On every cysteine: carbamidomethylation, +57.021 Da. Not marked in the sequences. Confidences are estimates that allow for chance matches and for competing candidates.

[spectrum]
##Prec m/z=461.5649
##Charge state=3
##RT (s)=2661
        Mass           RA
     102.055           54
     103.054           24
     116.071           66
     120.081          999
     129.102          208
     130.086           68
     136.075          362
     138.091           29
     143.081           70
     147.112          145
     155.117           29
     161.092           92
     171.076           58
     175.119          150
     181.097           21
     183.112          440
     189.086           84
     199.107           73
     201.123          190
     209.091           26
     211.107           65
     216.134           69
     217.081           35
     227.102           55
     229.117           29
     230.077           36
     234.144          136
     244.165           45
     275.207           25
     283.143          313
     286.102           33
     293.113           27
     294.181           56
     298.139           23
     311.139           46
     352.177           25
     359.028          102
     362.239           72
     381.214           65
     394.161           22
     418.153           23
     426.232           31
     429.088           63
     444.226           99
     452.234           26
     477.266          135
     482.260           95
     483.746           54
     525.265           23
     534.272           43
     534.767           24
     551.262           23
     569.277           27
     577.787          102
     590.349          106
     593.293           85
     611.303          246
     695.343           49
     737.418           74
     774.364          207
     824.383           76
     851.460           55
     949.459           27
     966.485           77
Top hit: EVSTDNFLDSKK 0.99
Mods: none
Chemical formula: C59H95N15O23
Mass error: +0.3 ppm
Explained intensity: 43%
Observed mass: 1381.673 Da
Peaks accounted for: y1 (147.112); y2 (275.207); y3 (362.239); y4 (477.266); y5 (590.349); y6 (737.418); y7 (851.460); y7++ (426.232); y8 (966.485); y8++ (483.746); y9++ (534.272); y10++ (577.787); b2 (229.117); y1-H2O (129.102); y1-NH3 (130.086); y8-NH3 (949.459); y9-H2O++ (525.265); y10-NH3++ (569.277); b2-H2O (211.107); b3-H2O (298.139); a1 (102.055); a2 (201.123); internal STDN (418.153); imm. F (120.081)

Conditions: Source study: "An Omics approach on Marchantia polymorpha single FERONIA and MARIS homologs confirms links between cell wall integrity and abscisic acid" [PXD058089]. Biological source: Marchantia polymorpha. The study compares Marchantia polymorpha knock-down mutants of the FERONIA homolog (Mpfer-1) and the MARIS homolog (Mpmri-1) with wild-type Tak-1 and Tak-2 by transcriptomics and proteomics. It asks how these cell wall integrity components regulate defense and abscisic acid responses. Conditions of this sample: run type: fraction series; material: thallus with rhizoids; pooled conditions: Tak-1, Tak-2, Mpfer-1, Mpmri-1; extract: strong cation exchange fractionation; fraction: SCX fraction 5. For digestion, trypsin was used. MS/MS on Q Exactive Plus, fragmentation by HCD.